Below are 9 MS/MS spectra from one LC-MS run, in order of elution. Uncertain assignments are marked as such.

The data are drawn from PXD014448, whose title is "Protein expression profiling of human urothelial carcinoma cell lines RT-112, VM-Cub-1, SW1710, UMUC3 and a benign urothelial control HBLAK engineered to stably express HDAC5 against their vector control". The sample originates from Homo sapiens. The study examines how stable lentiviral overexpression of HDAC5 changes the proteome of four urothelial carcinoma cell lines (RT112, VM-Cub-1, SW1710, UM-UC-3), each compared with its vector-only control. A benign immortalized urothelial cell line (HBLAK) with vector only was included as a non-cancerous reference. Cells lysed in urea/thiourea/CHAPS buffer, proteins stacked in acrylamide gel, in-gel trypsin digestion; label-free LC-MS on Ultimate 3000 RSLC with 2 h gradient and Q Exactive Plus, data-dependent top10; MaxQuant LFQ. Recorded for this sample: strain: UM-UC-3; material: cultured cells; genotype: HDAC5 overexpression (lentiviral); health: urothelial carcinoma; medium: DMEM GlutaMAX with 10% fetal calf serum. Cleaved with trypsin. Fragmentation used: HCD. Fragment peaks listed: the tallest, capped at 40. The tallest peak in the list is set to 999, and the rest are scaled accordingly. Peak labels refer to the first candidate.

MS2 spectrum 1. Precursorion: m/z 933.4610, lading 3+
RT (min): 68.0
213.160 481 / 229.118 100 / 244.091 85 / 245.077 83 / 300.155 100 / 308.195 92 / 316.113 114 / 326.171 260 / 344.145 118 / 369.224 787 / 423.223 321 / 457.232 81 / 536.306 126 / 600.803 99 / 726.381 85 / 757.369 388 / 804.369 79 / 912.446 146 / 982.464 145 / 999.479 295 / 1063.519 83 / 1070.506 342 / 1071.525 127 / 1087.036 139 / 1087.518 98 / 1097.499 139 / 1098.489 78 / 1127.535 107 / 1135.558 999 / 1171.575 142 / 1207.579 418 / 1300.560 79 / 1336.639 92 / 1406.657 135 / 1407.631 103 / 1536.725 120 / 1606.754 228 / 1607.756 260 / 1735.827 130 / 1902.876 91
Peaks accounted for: {"b2": 213.160, "int. VE": 229.118, "int. ED": 245.077, "int. EDA": 316.113, "int. PID": 326.171, "int. VED": 344.145, "y3": 369.224, "int. PPID": 423.223, "b4": 457.232, "y6": 726.381, "y8": 912.446, "y9-NH3": 982.464, "y9": 999.479, "y10": 1070.506, "y20^2": 1087.036, "y21^2": 1135.558, "y11": 1207.579, "y13": 1406.657, "y15": 1606.754, "y15 M+1": 1607.756}
Peptide: IVEDAPPIDLQAEAQHASGEVEEPPR at M+1
Assignment confidence: probable

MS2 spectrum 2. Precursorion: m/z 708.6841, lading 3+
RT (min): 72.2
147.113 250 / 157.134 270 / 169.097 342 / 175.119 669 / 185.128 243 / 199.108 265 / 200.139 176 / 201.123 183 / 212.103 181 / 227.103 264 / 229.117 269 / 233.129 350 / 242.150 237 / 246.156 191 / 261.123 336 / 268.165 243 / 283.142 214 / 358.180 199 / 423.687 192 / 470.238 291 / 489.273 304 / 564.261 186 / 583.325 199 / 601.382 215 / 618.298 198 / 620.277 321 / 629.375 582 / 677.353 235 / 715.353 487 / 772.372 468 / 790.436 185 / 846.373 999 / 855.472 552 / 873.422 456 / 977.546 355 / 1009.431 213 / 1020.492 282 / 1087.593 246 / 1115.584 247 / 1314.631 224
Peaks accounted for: {"y1": 175.119, "a2": 200.139, "int. GPG": 212.103, "y2": 246.156, "y6^2": 358.180, "y5": 618.298, "y6": 715.353, "y7": 772.372, "y8": 873.422, "y9": 1020.492}
Peptide: VQKEDIEVYFTGPGWEAR
Assignment confidence: favoured

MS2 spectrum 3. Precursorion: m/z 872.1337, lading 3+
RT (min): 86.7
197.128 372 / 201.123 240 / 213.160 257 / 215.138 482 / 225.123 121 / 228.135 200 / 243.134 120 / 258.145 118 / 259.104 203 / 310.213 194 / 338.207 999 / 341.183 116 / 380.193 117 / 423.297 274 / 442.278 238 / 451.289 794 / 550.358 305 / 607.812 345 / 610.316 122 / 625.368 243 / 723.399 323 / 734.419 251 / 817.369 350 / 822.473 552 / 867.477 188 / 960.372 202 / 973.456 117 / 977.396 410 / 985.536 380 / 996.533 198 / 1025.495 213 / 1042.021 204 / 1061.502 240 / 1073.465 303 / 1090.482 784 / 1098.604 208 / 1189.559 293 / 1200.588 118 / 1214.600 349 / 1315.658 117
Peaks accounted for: {"b2": 228.135, "y5": 625.368, "y7": 867.477, "y8": 996.533}
Peptide: (+57.02)-AVLMENIVYLTNSLELEHIEVK
Assignment confidence: outside chance

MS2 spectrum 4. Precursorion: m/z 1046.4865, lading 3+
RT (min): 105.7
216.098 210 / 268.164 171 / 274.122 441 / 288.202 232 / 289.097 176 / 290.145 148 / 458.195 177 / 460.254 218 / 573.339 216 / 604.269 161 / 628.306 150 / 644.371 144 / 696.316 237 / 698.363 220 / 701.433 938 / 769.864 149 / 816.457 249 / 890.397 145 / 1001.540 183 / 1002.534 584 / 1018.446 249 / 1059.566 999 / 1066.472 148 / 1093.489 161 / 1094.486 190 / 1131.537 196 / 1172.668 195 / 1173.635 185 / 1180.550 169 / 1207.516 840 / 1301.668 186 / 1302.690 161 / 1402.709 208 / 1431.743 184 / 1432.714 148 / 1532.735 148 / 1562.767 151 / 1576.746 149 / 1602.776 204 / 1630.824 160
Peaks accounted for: {"b2": 274.122, "y2": 290.145, "y5": 696.316, "y6": 890.397, "y8": 1018.446, "y9": 1131.537, "y12": 1402.709, "y14": 1602.776}
Peptide: LC(+57.02)QSFQTFSIC(+57.02)YAETGLLGAH(+57.02)FVC(+57.02)DR
Assignment confidence: uncertain

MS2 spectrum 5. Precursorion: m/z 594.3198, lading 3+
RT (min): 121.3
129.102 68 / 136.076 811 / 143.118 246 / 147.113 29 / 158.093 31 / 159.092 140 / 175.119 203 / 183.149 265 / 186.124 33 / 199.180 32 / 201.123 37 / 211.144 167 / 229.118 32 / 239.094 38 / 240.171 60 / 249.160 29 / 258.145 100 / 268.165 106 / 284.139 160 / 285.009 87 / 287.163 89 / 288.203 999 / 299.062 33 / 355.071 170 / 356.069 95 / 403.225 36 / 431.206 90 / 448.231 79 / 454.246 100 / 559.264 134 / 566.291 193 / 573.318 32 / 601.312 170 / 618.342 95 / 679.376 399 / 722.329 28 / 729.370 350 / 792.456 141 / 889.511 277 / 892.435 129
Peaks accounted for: {"Y immonium": 136.076, "a1": 143.118, "y1-NH3": 158.093, "W immonium": 159.092, "y1": 175.119, "int. PI-CO": 183.149, "int. DI-CO": 201.123, "int. PI": 211.144, "int. DI": 229.118, "a2": 240.171, "b2": 268.165, "int. PW": 284.139, "y2": 288.203, "y3": 403.225, "int. PWF": 431.206, "b3": 454.246, "int. PWFQ": 559.264, "y4": 566.291, "a4": 573.318, "b4": 601.312, "y5": 679.376, "int. PWFQY": 722.329, "b5": 729.370, "y6": 792.456, "y7": 889.511, "b6": 892.435}
Peptide: (+57.02)-IPWFQYPIIYDIR
Assignment confidence: favoured

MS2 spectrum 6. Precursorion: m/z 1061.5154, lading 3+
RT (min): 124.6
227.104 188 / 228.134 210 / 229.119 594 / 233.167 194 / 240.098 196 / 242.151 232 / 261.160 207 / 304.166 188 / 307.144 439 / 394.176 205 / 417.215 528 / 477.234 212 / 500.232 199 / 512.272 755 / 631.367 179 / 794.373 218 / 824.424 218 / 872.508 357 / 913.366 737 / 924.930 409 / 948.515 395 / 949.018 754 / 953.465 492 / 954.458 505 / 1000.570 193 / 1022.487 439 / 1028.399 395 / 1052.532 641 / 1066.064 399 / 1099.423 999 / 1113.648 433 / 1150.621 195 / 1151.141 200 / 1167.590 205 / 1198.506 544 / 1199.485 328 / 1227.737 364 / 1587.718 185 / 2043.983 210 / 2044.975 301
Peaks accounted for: {"y2": 307.144, "y3": 394.176, "b17-H2O^2": 953.465, "b10": 1167.590}
Peptide: KWGSFFIDSVLGLENTEDSLVYTWSC(+57.02)K at M+1
Assignment confidence: uncertain

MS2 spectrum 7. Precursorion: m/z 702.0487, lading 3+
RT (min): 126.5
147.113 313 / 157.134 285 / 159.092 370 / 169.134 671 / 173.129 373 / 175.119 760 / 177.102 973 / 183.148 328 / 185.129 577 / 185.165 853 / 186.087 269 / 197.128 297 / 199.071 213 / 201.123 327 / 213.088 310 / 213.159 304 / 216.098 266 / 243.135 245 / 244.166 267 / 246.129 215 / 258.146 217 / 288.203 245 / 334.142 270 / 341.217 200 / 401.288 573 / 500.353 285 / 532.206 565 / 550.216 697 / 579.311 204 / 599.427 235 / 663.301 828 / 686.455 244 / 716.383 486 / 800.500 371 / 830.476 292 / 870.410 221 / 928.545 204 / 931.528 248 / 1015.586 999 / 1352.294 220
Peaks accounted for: {"int. AI-CO": 157.134, "int. IS-CO": 173.129, "y1": 175.119, "a1": 177.102, "int. AI": 185.129, "int. VI-CO": 185.165, "int. IS": 201.123, "int. VI": 213.159, "int. SQ": 216.098, "int. EI": 243.135, "y2": 288.203, "b2": 334.142, "y3": 401.288, "y4": 500.353, "b4-H2O": 532.206, "b4": 550.216, "y5": 599.427, "b5": 663.301, "y6": 686.455, "y7": 800.500, "y8": 928.545, "y9": 1015.586}
Peptide: (+57.02)-FESEILEAISQNSVVIIR
Assignment confidence: favoured

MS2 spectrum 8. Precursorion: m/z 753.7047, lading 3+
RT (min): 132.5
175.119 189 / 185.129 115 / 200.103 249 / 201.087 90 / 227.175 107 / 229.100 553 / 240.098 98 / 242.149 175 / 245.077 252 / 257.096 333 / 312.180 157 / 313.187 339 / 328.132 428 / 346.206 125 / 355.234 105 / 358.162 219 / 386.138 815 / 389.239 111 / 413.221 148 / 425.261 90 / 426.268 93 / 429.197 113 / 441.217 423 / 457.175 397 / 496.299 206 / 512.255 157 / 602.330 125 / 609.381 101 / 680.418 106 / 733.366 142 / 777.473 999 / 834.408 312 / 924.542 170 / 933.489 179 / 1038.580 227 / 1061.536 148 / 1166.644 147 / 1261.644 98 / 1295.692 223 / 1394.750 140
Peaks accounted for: {"a2": 229.100, "b2": 257.096, "y3": 346.206, "int. LDE": 358.162, "b3": 386.138, "int. EALD": 429.197, "b4": 457.175, "y5": 602.330, "y6": 733.366, "y7": 834.408, "y8": 933.489, "y9": 1061.536, "y11": 1261.644}
Peptide: C(+39.99)IEALDELASLQVTMQQAQK
Assignment confidence: favoured

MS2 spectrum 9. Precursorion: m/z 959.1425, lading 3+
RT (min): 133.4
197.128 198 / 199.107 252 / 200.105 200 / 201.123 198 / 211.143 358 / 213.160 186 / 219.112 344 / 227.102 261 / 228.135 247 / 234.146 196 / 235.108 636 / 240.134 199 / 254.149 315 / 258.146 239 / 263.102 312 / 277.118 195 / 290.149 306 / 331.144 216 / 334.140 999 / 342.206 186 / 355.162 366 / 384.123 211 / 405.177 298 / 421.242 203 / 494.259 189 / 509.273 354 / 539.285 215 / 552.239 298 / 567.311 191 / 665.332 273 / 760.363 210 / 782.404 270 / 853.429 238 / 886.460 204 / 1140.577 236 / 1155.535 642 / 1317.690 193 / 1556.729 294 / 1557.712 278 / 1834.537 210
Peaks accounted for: {"a2": 235.108, "y2-H2O": 258.146, "b2": 263.102, "int. FAA": 290.149, "int. C(+57.02)GL": 331.144, "b3": 334.140, "int. PEQ": 355.162, "b4": 405.177, "y4": 494.259, "int. PEQAL": 539.285, "b5": 552.239, "b6": 665.332, "y9": 1155.535, "y13": 1556.729}
Peptide: DFAAFLLPEQALAC(+57.02)GLFEEQQAFEK at M+3
Assignment confidence: probable